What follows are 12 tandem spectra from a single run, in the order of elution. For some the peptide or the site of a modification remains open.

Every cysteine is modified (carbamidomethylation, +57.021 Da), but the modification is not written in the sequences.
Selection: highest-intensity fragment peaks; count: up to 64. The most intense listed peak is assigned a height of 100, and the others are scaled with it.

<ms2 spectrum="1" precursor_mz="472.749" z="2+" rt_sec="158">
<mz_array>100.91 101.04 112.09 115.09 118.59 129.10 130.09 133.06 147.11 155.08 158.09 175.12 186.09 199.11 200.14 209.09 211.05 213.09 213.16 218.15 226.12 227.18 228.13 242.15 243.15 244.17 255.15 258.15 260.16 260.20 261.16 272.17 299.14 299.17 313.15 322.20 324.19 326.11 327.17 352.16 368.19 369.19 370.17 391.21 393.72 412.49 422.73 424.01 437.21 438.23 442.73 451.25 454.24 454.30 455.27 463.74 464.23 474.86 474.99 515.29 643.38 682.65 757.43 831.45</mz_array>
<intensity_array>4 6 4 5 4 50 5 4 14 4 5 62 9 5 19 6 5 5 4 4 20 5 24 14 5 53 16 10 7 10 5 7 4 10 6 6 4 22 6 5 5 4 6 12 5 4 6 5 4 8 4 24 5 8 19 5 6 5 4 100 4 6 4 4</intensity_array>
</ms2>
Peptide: no peptide assigned

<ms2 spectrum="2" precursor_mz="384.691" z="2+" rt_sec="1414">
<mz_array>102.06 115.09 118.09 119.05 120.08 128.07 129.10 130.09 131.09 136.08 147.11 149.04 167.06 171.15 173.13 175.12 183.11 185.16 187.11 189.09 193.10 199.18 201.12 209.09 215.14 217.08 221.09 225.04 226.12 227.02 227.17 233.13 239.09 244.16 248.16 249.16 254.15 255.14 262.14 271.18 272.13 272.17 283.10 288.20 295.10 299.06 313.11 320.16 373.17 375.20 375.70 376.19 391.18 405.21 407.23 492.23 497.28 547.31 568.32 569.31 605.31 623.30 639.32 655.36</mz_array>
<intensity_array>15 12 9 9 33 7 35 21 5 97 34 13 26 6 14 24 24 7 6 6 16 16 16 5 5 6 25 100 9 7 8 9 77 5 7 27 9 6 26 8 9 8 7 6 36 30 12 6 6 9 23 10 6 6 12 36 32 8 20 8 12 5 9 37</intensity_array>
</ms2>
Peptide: no peptide assigned

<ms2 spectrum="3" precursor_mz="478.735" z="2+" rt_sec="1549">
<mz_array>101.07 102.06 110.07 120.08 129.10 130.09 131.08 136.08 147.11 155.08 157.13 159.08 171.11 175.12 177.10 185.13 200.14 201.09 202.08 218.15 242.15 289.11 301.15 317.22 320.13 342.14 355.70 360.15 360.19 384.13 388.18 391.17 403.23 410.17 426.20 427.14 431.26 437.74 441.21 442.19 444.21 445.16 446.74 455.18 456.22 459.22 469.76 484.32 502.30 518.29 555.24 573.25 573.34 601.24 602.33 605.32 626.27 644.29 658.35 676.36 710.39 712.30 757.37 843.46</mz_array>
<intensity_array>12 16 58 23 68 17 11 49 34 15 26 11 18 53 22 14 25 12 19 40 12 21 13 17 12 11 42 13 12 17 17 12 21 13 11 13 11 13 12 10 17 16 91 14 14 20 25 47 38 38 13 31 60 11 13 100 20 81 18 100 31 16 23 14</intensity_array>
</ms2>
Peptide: (+42.01)-M(+15.99)GHQQLGK (prob. 35%)
Peak identities: 147.11 = y_1 | 317.22 = y_3 | 573.34 = y_5 | 710.39 = y_6 | 355.70 = y_6(2+) | 384.13 = b_3 | 129.10 = y_1-H2O | 130.09 = y_1-NH3 | 320.13 = b_3-CH4SO | 101.07 = imm(Q) | 110.07 = imm(H)
Looks chimeric with: AKEDEALASSNVAK (3+), giving 200.14 = b_2 | 218.15 = y_2 | 431.26 = y_4 | 444.21 = b_4 | 518.29 = y_5 | 573.25 = b_5 | 605.32 = y_6 | 644.29 = b_6 | 676.36 = y_7 | 757.37 = b_7

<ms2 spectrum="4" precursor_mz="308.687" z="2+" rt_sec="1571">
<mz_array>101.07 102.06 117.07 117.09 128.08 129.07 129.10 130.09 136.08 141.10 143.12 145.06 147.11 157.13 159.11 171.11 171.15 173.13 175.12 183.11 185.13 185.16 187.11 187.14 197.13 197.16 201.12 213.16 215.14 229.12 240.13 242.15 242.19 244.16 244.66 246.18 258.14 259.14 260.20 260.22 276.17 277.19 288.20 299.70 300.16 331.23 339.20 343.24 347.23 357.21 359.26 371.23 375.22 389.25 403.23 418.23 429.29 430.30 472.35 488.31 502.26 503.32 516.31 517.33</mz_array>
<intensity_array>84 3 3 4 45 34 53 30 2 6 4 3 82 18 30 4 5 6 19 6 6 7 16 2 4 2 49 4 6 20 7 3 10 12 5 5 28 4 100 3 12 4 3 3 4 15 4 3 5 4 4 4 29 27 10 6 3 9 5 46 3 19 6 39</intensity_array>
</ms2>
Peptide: none found

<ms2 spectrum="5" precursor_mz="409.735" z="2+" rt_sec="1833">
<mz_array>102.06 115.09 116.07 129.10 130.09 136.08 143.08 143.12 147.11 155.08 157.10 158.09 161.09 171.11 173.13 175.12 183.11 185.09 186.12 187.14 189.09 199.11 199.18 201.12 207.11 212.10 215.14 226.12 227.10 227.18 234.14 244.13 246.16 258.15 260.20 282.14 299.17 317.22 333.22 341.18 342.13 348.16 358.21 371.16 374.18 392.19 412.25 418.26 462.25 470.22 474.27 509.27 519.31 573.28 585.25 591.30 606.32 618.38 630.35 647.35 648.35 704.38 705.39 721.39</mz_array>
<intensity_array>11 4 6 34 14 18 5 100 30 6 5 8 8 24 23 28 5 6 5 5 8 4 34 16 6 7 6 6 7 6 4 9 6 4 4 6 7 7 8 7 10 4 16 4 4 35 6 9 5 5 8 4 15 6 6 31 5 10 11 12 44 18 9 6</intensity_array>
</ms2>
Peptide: GLETTGLK (prob. 95%)
Peak identities: 147.11 = y_1 | 260.20 = y_2 | 317.22 = y_3 | 418.26 = y_4 | 519.31 = y_5 | 648.35 = y_6 | 171.11 = b_2 | 129.10 = y_1-H2O | 130.09 = y_1-NH3 | 201.12 = y_4-NH3(2+) | 630.35 = y_6-H2O | 282.14 = b_3-H2O | 143.12 = a_2 | 102.06 = imm(E)

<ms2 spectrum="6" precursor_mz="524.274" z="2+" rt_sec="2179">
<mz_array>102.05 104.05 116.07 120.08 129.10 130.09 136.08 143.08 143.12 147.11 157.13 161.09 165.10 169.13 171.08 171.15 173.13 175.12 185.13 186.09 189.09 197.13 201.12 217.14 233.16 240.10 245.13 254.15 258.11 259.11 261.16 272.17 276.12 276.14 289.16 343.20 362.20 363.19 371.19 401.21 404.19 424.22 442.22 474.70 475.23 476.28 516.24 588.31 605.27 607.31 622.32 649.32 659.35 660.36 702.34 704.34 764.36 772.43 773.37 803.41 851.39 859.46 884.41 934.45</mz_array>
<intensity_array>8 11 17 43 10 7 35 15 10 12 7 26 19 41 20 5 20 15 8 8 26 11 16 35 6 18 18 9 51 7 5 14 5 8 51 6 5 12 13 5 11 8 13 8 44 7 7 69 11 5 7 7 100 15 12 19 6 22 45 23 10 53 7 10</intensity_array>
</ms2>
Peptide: IMVVCSNPK (prob. 70%)
Peak identities: 147.11 = y_1 | 605.27 = y_5 | 704.34 = y_6 | 803.41 = y_7 | 934.45 = y_8 | 245.13 = b_2 | 129.10 = y_1-H2O | 130.09 = y_1-NH3 | 217.14 = a_2 | 104.05 = imm(M)

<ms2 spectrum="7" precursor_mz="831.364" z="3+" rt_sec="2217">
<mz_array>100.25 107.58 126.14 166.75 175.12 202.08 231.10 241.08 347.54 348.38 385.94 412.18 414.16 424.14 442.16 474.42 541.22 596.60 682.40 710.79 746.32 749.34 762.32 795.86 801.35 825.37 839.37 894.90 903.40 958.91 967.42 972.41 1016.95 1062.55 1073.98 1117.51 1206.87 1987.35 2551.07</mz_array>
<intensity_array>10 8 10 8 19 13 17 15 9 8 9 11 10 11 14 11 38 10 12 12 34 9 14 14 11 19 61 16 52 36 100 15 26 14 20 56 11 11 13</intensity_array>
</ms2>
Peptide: EESNVQQSVAREDEEEESNQR (prob. 99%)
Peak identities: 175.12 = y_1 | 710.79 = y_11(2+) | 746.32 = y_12(2+) | 795.86 = y_13(2+) | 839.37 = y_14(2+) | 903.40 = y_15(2+) | 967.42 = y_16(2+) | 1016.95 = y_17(2+) | 1073.98 = y_18(2+) | 1117.51 = y_19(2+) | 801.35 = b_14(2+) | 958.91 = y_16-NH3(2+) | 241.08 = b_2-H2O | 442.16 = b_4-H2O | 541.22 = b_5-H2O | 231.10 = a_2 | 825.37 = parent-H2O(3+) | 202.08 = internal SN

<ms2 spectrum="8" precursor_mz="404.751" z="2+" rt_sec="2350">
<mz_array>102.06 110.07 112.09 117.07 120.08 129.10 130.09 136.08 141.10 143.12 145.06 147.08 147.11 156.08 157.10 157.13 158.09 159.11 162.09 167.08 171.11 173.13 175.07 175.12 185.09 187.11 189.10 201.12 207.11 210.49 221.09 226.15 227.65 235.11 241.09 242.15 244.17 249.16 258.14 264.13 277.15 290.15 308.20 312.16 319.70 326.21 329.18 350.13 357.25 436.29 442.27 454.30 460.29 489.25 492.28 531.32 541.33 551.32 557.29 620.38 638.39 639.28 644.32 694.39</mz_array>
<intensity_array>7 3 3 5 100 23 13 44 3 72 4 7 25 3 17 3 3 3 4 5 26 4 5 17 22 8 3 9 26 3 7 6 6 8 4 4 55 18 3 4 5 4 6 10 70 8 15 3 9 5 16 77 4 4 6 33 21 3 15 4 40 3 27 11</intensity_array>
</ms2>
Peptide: AVPSPPLK (prob. 85%)
Peak identities: 147.11 = y_1 | 357.25 = y_3 | 454.30 = y_4 | 227.65 = y_4(2+) | 541.33 = y_5 | 638.39 = y_6 | 319.70 = y_6(2+) | 171.11 = b_2 | 129.10 = y_1-H2O | 130.09 = y_1-NH3 | 436.29 = y_4-H2O | 620.38 = y_6-H2O | 143.12 = a_2 | 308.20 = internal PPL | 492.28 = internal PSPPL

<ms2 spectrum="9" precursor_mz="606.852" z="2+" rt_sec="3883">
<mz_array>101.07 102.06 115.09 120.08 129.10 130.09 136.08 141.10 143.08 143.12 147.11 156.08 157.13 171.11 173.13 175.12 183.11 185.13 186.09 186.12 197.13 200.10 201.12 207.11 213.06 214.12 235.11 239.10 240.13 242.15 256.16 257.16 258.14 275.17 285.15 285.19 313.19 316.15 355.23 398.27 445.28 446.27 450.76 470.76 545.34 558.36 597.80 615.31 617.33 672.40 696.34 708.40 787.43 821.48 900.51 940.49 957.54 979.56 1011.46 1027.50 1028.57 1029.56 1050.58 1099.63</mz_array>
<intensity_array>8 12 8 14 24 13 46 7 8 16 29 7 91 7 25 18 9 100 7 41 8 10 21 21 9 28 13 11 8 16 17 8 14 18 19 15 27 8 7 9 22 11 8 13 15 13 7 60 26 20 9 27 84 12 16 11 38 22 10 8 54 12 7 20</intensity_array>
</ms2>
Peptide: unidentified

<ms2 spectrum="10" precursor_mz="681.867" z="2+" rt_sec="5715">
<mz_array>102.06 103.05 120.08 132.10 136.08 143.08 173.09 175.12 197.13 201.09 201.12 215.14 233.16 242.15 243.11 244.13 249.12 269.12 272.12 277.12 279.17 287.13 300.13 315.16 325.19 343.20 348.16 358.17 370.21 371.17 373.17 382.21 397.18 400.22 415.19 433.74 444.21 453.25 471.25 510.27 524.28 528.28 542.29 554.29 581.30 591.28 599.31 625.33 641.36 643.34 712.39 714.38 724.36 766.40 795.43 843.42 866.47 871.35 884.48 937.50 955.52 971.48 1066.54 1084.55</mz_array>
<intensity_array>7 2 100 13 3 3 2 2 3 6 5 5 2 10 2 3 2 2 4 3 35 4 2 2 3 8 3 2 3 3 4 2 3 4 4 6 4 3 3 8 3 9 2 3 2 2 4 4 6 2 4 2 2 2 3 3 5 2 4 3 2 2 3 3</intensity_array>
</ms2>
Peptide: unidentified

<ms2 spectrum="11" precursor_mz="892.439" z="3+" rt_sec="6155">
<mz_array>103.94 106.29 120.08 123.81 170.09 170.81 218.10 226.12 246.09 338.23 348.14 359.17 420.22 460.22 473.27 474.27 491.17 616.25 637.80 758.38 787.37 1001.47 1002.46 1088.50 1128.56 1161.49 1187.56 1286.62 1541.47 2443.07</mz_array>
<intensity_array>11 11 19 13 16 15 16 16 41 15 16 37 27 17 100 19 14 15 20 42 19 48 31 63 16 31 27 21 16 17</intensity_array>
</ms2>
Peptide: no reliable match

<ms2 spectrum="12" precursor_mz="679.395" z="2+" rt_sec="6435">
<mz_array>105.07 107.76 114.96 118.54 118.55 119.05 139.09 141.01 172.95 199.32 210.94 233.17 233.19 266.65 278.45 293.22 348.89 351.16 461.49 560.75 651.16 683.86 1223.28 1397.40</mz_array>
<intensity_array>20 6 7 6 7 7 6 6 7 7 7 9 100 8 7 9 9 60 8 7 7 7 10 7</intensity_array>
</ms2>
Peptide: not identified

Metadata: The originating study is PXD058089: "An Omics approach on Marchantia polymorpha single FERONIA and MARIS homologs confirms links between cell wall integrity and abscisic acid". The biological material was derived from Marchantia polymorpha. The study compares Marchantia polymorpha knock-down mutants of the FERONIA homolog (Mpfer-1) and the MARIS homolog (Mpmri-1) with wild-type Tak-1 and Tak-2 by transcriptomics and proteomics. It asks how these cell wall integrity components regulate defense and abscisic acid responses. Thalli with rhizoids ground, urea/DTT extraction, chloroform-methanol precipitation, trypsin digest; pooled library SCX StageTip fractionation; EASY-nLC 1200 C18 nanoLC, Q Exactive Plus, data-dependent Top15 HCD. Conditions of this sample: run type: fraction series; material: thallus with rhizoids; pooled conditions: Tak-1, Tak-2, Mpfer-1, Mpmri-1; extract: strong cation exchange fractionation; fraction: SCX fraction 5. Digestion was done with trypsin. MS2 spectra: HCD, acquired on Q Exactive Plus.